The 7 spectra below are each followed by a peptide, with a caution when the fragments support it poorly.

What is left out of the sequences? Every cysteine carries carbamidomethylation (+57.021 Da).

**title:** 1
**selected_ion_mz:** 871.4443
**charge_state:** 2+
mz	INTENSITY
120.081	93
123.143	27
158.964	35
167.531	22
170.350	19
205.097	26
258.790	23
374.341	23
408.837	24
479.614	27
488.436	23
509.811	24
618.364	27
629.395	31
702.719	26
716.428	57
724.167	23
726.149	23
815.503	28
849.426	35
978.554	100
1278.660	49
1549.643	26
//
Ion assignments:
120.081	F immonium
205.097	internal-FG
629.395	y7+
716.428	y8+
815.503	y9+
978.554	y10+
1278.660	y13+
Top hit: ATFGSN[+0.9840]GQYVSGAAGIIK
Posterior probability: 0.85
Competing matches: something unlisted, probability 0.15
Molecular formula: C77H120N20O26

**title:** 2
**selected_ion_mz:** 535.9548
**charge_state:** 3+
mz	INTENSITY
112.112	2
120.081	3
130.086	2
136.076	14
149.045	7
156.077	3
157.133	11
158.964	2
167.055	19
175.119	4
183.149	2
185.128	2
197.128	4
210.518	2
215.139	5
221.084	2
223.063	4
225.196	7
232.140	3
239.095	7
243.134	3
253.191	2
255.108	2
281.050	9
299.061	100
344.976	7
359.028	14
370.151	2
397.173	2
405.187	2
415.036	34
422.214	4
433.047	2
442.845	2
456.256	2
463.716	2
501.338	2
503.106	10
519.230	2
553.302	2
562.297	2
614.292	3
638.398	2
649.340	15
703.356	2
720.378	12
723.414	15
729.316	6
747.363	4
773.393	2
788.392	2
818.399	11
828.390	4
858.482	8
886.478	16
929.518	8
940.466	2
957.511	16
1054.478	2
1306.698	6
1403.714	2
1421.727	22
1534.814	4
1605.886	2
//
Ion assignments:
136.076	Y immonium
157.133	a2+
175.119	y1+
185.128	b2+
232.140	y2+
405.187	y3-NH3+
422.214	y3+
456.256	b4+
519.230	y4-NH3+
649.340	y5+
703.356	y6-NH3+
720.378	y6+
723.414	b7+
858.482	a8+
886.478	b8+
929.518	a9+
940.466	y8+
957.511	b9+
1306.698	y11+
1403.714	y12-H2O+
1421.727	y12+
1534.814	y13+
Top hit: ALDRPLGYAINW[+3.9949]GR
Posterior probability: 0.90
Competing matches: none
Molecular formula: C72H112N22O20

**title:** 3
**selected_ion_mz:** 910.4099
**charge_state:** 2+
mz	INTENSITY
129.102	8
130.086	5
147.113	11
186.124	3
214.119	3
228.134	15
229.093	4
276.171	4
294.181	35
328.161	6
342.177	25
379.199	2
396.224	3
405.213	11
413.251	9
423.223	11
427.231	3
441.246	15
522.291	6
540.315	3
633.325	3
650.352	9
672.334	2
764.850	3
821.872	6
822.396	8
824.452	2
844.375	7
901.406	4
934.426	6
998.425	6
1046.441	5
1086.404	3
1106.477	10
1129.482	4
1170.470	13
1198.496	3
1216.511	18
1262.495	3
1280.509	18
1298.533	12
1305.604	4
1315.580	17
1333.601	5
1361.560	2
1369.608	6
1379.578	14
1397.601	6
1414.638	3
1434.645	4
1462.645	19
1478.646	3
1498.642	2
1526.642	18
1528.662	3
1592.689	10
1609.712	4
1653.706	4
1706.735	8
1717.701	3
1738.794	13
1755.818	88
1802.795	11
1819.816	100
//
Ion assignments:
129.102	y1-H2O+
130.086	y1-NH3+
147.113	y1+
186.124	internal-NV-CO
214.119	internal-NV
228.134	b2+
229.093	internal-NN
276.171	y2-H2O+
294.181	y2+
328.161	internal-NNV
342.177	b3+
405.213	y3-H2O+
413.251	a4+
423.223	y3+
427.231	internal-NNVV
441.246	b4+
522.291	y4+
540.315	b5+
633.325	y5-NH3+
650.352	y5+
822.396	y7+
901.406	prec-H2O++
934.426	b9-CH4SO+
998.425	b9+
1046.441	y9+
1106.477	b11-CH4SO+
1129.482	y10-CH4SO+
1170.470	b11+
1216.511	y11-CH4SO+
1262.495	y11-H2O+
1280.509	y11+
1298.533	b12+
1315.580	y12-CH4SO+
1333.601	b13-CH4SO+
1361.560	y12-H2O+
1369.608	a13+
1379.578	y12+
1397.601	b13+
1462.645	b14-CH4SO+
1478.646	y13+
1498.642	a14+
1526.642	b14+
1592.689	y14+
1609.712	b15-CH4SO+
1706.735	y15+
1819.816	prec+
Top hit: INNVVSM[+15.9949]SDGDQVEFK with a sodium ion in place of a proton (+21.982 Da); the site is not settled
Posterior probability: 0.90
Competing matches: none

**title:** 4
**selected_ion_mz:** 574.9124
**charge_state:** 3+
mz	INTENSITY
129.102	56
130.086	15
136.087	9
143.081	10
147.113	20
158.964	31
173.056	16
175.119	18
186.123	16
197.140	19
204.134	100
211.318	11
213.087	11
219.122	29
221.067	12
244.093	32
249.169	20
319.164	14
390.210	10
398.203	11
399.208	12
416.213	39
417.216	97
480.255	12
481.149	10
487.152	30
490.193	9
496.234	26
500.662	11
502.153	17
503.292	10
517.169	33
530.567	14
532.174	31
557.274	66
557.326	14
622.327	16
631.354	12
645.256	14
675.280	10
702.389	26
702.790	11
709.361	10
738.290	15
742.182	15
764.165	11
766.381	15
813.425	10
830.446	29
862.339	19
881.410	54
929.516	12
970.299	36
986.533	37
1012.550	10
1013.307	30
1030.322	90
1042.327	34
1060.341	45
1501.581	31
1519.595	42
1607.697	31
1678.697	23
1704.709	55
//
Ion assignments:
129.102	y1-H2O+
130.086	y1-NH3+
147.113	y1+
173.056	b2+
186.123	y2-H2O+
204.134	y2+
244.093	b3+
319.164	y3+
398.203	y4-H2O+
416.213	y4+
645.256	b14-H2O++
702.790	b15++
1501.581	b16-H2O+
1519.595	b16+
1607.697	y17+
Top hit: DGALHTVESGSGGTPDGK + a calcium ion in place of two protons (+37.947 Da) (site open)
Posterior probability: 0.40
Competing matches: something unlisted, probability 0.60

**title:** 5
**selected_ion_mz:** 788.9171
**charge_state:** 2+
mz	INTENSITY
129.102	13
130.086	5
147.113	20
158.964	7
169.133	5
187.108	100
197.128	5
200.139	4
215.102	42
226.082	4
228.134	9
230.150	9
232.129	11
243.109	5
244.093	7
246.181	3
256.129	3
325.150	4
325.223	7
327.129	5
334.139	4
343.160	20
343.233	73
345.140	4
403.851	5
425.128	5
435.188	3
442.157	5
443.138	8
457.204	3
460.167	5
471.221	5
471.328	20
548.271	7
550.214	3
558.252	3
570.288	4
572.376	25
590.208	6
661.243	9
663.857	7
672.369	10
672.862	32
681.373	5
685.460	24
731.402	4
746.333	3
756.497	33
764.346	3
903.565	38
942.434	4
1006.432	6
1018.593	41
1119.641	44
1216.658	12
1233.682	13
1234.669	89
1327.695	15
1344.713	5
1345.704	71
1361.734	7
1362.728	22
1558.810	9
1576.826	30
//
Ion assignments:
129.102	y1-H2O+
130.086	y1-NH3+
147.113	y1+
169.133	internal-PV-CO
187.108	a2+
197.128	internal-PV
200.139	internal-VQ-CO
215.102	b2+
228.134	internal-VQ
230.150	internal-TK
243.109	internal-QN
246.181	y2+
325.150	b3-H2O+
325.223	y3-H2O+
334.139	internal-DFA
343.160	b3+
343.233	y3+
435.188	internal-TDFA
457.204	b4+
471.328	y4+
558.252	b5+
572.376	y5+
672.369	y12-H2O++
672.862	y12-NH3++
681.373	y12++
685.460	y6+
756.497	y7+
903.565	y8+
1018.593	y9+
1119.641	y10+
1216.658	y11-NH3+
1233.682	y11+
1344.713	y12-NH3+
1361.734	y12+
1362.728	y12+ isotope
Top hit: DVQNTDFALTKPVK isolated at M+1
Posterior probability: 0.75
Competing matches: DVQN[+0.9840]TDFALTKPVK, probability 0.15

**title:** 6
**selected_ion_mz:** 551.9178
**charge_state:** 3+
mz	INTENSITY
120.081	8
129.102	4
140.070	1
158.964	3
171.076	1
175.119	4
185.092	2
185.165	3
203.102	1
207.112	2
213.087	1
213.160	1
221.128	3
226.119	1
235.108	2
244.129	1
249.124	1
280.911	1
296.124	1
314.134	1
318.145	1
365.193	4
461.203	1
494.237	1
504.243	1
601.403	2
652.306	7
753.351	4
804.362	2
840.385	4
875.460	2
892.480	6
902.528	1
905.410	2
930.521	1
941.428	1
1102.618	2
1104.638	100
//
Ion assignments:
120.081	F immonium
175.119	y1+
203.102	a2+
213.087	b2-H2O+
314.134	b3-H2O+
318.145	y5-NH3++
365.193	y2+
461.203	b4-H2O+
494.237	y3+
652.306	y5+
753.351	y6+
840.385	y7+
941.428	y8+
Top hit: ETTFSFTSTTGEW[+3.9949]R
Posterior probability: 0.90
Competing matches: none
Molecular formula: C72H104N18O27

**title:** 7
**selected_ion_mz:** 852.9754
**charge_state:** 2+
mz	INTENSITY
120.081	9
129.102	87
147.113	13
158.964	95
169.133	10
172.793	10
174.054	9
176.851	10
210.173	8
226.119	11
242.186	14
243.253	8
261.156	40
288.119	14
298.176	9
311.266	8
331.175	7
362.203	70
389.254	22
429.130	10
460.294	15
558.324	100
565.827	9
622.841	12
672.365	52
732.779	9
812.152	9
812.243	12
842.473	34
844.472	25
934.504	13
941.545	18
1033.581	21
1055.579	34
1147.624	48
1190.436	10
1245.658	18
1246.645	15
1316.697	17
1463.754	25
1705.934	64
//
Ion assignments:
120.081	F immonium
129.102	y1-H2O+
147.113	y1+
242.186	b2+
261.156	y2+
298.176	internal-PVT
362.203	y3+
389.254	b3+
460.294	b4+
558.324	y5+
622.841	b11++
672.365	y6+
842.473	y8+
934.504	b8+
941.545	y9+
1033.581	b9+
1055.579	y10+
1147.624	b10+
1245.658	y11+
1316.697	y12+
1463.754	y13+
Top hit: KLFAW[+3.9949]NVAVNPVTNK
Posterior probability: 0.90
Competing matches: none
Molecular formula: C79H125N21O21

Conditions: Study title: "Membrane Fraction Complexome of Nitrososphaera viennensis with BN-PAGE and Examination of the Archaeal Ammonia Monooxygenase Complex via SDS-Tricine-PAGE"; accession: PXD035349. The sample derives from Nitrososphaera viennensis EN76. Proteins were proteolysed with trypsin. Acquisition instrument: Q Exactive HF. Where isotope peaks gave a fragment's charge, it was converted to its singly charged m/z.